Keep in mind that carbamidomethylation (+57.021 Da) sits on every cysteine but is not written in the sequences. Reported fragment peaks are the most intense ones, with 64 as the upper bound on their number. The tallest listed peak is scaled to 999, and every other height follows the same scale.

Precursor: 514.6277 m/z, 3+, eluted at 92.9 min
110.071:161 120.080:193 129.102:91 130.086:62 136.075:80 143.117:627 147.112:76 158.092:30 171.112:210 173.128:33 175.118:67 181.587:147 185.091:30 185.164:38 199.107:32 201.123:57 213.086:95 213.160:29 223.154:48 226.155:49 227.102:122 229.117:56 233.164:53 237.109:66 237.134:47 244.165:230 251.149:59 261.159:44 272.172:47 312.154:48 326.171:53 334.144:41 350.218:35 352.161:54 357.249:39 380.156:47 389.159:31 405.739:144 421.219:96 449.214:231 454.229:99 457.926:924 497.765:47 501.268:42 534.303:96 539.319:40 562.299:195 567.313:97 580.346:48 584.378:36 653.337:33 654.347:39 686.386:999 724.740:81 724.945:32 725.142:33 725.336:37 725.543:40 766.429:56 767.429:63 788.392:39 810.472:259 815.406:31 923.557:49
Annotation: 110.071 -> H immonium, 129.102 -> y_1-H2O, 130.086 -> y_1-NH3, 143.117 -> a_2, 147.112 -> y_1, 171.112 -> b_2, 185.091 -> int(PD-CO), 199.107 -> int(PE-CO), 201.123 -> int(EV-CO), 213.086 -> int(PD), 223.154 -> int(HL-CO), 226.155 -> y_2-H2O, 227.102 -> int(PE), 229.117 -> int(EV), 237.134 -> int(VH), 244.165 -> y_2, 251.149 -> int(HL), 312.154 -> int(VPD), 326.171 -> int(PEV), 350.218 -> int(VHL), 352.161 -> int(DVH), 357.249 -> y_3, 405.739 -> y_7^2, 449.214 -> int(PDVH), 454.229 -> int(PEVQ), 457.926 -> y_12^3, 562.299 -> int(PDVHL), 567.313 -> int(PEVQL), 580.346 -> y_10^2, 584.378 -> y_5, 686.386 -> y_12^2, 810.472 -> y_7, 923.557 -> y_8
Best candidate: AVPDVHLPEVQLPK
Conf.: 0.99
Matched intensity: 75%
Bond coverage: 8 of 13
Species: Homo sapiens
Neutral mass: 1540.861 Da
Order not fixed by the main ion series: A1-V2, P3-D4, V5-H6, P8-E9, V10-Q11

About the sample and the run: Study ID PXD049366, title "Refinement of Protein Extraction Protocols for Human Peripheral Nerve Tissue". The sample analysed here came from Homo sapiens. The sample: material: sural nerve tissue, fresh frozen; extract: RIPA buffer then 8 M urea, Bullet Blender; dose: 4700 µg tissue. The peptides result from digestion with trypsin. Instrument: Orbitrap Eclipse, HCD.